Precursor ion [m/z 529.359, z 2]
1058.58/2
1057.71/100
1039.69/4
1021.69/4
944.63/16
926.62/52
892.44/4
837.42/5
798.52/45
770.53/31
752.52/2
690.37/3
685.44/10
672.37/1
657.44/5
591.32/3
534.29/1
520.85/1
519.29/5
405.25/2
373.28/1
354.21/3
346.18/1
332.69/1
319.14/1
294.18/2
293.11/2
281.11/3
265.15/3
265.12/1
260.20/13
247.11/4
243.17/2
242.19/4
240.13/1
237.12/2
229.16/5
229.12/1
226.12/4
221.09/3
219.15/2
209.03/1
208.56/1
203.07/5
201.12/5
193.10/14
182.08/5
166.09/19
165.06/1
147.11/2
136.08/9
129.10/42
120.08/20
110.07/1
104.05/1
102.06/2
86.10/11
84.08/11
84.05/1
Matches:
1) SRLKSILKL (likely)
2) LSSKIRILK (unlikely)
Ion assignments (top candidate):
- K-NH3 immonium, 84.08
- L/I immonium, 86.10
- y2-H2O, 242.19
- y2-NH3, 243.17
- y2, 260.20
- y3, 373.28
- precursor-NH3^2, 520.85
- a6, 657.44
- b6, 685.44
- a7, 770.53
- b7, 798.52
- b8, 926.62
- precursor, 1057.71
Looks chimeric with: KYIEGVSDF (2+), giving y1 166.09, y2 281.11, b3 405.25, b4 534.29, b5 591.32, b8 892.44

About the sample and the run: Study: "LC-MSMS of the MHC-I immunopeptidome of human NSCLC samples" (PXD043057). Sample: Homo sapiens. The sample: material: lung tumor tissue; clinical group: non-small cell lung carcinoma; extract: MHC class I immunoprecipitation (W6/32), eluted peptides. The spectra come from peptides that were not subjected to protease digestion. Instrument | orbitrap.